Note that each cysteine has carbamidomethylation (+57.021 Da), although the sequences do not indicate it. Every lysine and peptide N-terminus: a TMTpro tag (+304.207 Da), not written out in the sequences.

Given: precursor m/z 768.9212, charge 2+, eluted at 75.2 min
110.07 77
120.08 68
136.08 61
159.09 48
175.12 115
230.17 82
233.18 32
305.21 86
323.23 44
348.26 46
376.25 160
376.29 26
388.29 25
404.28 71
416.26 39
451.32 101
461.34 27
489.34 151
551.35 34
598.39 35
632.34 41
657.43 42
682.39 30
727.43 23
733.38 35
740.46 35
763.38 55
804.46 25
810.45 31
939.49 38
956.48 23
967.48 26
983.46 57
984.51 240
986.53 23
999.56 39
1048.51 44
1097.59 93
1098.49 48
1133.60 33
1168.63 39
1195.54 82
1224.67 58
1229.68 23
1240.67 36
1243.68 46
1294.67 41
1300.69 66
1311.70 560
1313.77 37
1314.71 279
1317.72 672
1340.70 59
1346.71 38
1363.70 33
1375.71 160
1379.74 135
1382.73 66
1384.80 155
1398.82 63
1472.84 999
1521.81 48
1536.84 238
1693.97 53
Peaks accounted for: 159.09 [imm W]; 175.12 [y1]; 305.21 [intact tag]; 348.26 [a1]; 376.25 [b1]; 461.34 [a2]; 489.34 [b2]; 657.43 [b4]; 733.38 [y5]; 740.46 [b5-CH4SO]; 804.46 [b5]; 984.51 [y8-CH4SO]; 999.56 [b7-CH4SO]; 1048.51 [y8]; 1097.59 [y9-CH4SO]; 1536.84 [precursor]
Ranked matches:
* ALPAM[+15.9949]MQWIR (high)
Calculated mass: 1535.8277 Da | Intensity explained: 23% | Bonds covered: 5 of 9 | Source protein: Phosphatidylinositol-specific phospholipase C, X domain containing 3 (Plcxd3, D4A1H2) | Species: Rattus norvegicus
Probable co-eluting peptide: VFMQEFK (2+), giving 451.32 [y1]; 551.35 [b2]; 598.39 [y2]; 682.39 [b3]; 727.43 [y3]; 810.45 [b4]; 939.49 [b5]; 986.53 [y5]; 1133.60 [y6]

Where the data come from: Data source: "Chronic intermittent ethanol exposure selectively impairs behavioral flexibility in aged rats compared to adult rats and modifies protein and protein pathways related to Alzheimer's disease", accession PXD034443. Organism of origin: Rattus norvegicus. Recorded for this sample: material: hippocampus; time: young adult (8 weeks old at start); tmt mix: ethanol gavage and water gavage rats; fraction: 15. Proteolytic enzyme: trypsin. The measurements were made on Q Exactive HF.